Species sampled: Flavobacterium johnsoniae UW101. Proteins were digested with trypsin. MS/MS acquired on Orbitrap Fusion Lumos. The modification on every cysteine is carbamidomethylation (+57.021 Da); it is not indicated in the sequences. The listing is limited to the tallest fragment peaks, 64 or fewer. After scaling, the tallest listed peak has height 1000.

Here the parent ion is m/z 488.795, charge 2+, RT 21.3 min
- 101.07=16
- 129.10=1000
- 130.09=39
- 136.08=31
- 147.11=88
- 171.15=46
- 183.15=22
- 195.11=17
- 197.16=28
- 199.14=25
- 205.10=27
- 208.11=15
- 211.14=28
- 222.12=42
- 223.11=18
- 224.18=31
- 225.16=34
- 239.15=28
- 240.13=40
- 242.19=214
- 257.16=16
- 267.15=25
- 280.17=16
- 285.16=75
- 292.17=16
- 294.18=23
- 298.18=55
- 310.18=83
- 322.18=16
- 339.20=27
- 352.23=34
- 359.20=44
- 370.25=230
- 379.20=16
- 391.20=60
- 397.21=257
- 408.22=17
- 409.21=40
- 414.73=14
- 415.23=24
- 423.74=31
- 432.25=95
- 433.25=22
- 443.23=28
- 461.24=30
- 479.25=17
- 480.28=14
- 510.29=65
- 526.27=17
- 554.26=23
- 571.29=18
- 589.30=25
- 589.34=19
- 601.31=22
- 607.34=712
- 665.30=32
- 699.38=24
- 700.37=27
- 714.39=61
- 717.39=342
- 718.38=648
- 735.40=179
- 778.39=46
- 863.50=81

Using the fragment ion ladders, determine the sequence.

The uncharged mass of the precursor at m/z 488.795 (2+) is 975.575 Da.

y ions in order from the C-terminus, measured from water plus a proton (19.018):
y1 147.11: +128.09 = K
y2 310.18: +163.07 = Y
y3 397.21: +87.03 = S
y4 510.29: +113.08 = L/I
y5 607.34: +97.05 = P
y6 735.40: +128.06 = Q
y7 863.50: +128.10 = K
The gap from the last y ion to the whole peptide (MH+) is 113.08, which corresponds to L/I

The b series goes from the N-terminus, and its starting value is a proton (1.007):
b2 242.19: +241.18 = a gap (could be K + L/I, in either order)
b3 370.25: +128.06 = Q

Matched peptide: LKQPISYK. Calculated mass: 975.575 Da. Caveat: nothing in these steps tells L from I.

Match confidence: 99%
Explained peaks:
- 129.10: y1-H2O
- 607.34: y5
- 718.38: y6-NH3
- 717.39: y6-H2O
- 397.21: y3
- 370.25: b3
- 242.19: b2
- 735.40: y6
- 432.25: y7 2+
- 147.11: y1
- 310.18: y2
- 863.50: y7
- 510.29: y4
- 298.18: internal PIS
- 359.20: y6-H2O 2+
- 130.09: y1-NH3
- 225.16: b2-NH3
- 352.23: b3-H2O
- 224.18: b2-H2O
- 423.74: y7-NH3 2+
- 136.08: immonium Y
- 461.24: internal PISY
- 211.14: internal PI
- 339.20: internal QPI
- 183.15: internal PI-CO
- 589.34: y5-H2O
- 292.17: y2-H2O
- 257.16: internal KQ
- 101.07: immonium Q
- 280.17: internal PIS-H2O
- 379.20: y3-H2O
- 480.28: parent-NH3 2+